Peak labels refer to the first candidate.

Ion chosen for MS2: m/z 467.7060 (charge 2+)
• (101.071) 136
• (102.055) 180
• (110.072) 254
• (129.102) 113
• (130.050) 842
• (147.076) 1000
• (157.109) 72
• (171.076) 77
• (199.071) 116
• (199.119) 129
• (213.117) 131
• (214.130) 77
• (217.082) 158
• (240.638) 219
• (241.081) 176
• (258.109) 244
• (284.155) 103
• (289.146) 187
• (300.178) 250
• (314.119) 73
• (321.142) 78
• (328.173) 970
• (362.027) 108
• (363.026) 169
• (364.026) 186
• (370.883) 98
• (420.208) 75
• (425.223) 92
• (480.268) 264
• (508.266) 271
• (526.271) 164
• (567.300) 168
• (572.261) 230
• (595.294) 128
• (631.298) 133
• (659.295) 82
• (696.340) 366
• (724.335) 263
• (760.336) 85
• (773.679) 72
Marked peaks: 101.071 immonium Q; 102.055 immonium E; 130.050 y1-17; 147.076 y1; 199.071 int(SE-18); 213.117 b4(2+); 214.130 b2; 217.082 int(SE); 258.109 y2-18; 300.178 a3; 321.142 b6-18(2+); 328.173 b3; 425.223 b4; 508.266 b5-64; 572.261 b5; 595.294 b6-64; 631.298 a6; 659.295 b6; 724.335 b7-64
Hits:
* RGNPM[Oxidation]SEQ - firm, 99%
Mods: oxidation on M5; Elemental formula: C35H59N13O15S; Calculated mass: 933.3974 Da; Share of listed intensity explained: 63%; Bonds covered: 6 of 7; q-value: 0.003; Order not shown by the fragments: R1-G2

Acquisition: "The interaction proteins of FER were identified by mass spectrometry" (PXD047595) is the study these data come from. Sample: Arabidopsis thaliana. Sample conditions: genotype: FER-GFP transgenic; treatment: FER-GFP pull-down. The enzyme used for digestion was trypsin. Fragmentation: HCD; instrument: Q Exactive Plus.